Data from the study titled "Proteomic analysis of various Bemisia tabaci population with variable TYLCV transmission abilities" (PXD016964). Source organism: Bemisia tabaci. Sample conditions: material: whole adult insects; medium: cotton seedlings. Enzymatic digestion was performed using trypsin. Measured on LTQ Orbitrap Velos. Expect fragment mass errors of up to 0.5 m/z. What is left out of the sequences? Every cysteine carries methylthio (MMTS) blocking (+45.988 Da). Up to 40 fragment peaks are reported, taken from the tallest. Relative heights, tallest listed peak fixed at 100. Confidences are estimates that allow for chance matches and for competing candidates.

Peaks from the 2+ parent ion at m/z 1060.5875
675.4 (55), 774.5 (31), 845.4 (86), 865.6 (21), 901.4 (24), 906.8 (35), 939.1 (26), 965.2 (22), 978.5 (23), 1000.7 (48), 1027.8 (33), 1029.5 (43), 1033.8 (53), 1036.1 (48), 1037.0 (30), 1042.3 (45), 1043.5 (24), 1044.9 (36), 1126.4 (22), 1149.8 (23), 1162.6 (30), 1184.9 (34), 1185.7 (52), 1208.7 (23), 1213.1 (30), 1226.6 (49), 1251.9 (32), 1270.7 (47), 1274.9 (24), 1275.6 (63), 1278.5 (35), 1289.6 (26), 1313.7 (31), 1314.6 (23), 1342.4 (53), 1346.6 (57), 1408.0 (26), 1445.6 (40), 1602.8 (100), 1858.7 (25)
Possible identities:
  [Gln->pyro-Glu]-QPVPIPSYLIAIAVGNLESR (99%)
Modified residues: cyclisation to pyroglutamate on the N-terminus | Mass error: -3.4 ppm | Explained intensity: 37% | Bonds covered: 9 of 19 | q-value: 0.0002 | Protein match: Peptidase M1 leukotriene A4 hydrolase/aminopeptidase C-terminal domain-containing protein (BEMITA_LOCUS12838, A0A9P0F6X2) | Location: 198-217 | Residues whose order the peaks leave open: Q1-I5, P6-Y8, G15-E18, S19-R20
Peak annotations:
- 675.4: y6+
- 774.5: y7+
- 845.4: y8+
- 865.6: b8+
- 978.5: b9+
- 1029.5: y10+
- 1162.6: b11+
- 1275.6: b12+
- 1346.6: b13+
- 1445.6: b14+
- 1602.8: y15+
- 1858.7: b18+